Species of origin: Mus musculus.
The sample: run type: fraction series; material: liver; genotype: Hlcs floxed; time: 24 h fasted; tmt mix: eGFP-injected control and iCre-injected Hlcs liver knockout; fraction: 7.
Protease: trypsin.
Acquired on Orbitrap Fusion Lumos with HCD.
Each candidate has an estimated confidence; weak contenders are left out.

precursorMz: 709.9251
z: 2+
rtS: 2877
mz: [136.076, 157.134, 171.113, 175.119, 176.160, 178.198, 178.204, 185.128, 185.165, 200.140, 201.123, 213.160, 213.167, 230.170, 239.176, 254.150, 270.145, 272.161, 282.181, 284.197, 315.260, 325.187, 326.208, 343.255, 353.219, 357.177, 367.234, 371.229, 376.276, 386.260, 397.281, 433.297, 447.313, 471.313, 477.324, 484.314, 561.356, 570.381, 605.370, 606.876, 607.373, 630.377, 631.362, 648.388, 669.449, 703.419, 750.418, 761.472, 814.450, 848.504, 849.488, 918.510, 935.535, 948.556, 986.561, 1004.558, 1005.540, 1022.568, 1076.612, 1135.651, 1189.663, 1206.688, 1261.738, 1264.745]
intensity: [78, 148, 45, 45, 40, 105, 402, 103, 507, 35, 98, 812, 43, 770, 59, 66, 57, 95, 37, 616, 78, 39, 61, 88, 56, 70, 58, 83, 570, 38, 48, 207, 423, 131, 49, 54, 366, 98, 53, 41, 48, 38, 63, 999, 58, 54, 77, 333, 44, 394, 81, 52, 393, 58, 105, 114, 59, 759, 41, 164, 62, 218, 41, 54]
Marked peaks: 376.276 y1 | 447.313 y2 | 561.356 y3 | 648.388 y4 | 761.472 y5 | 848.504 y6 | 935.535 y7 | 1022.568 y8 | 1135.651 y9 | 1206.688 y10 | 213.160 b2 | 284.197 b3 | 397.281 b4 | 484.314 b5 | 630.377 y4-H2O | 631.362 y4-NH3 | 918.510 y7-NH3 | 1004.558 y8-H2O | 1005.540 y8-NH3 | 1189.663 y10-NH3 | 185.165 a2 | 157.134 internal AL-CO | 171.113 internal VA | 185.128 internal AL | 201.123 internal LS | 254.150 internal ALS-H2O | 272.161 internal ALS | 371.229 internal VALS | 230.170 intact tag
Putative IDs:
1) IVALSSSLSNAK(tmt), probability 0.99
PTMs: a TMT 6/10/11-plex tag on K12
Matched intensity: 76%
Bond coverage: 10 of 11
Residues whose order the peaks leave open: I1-V2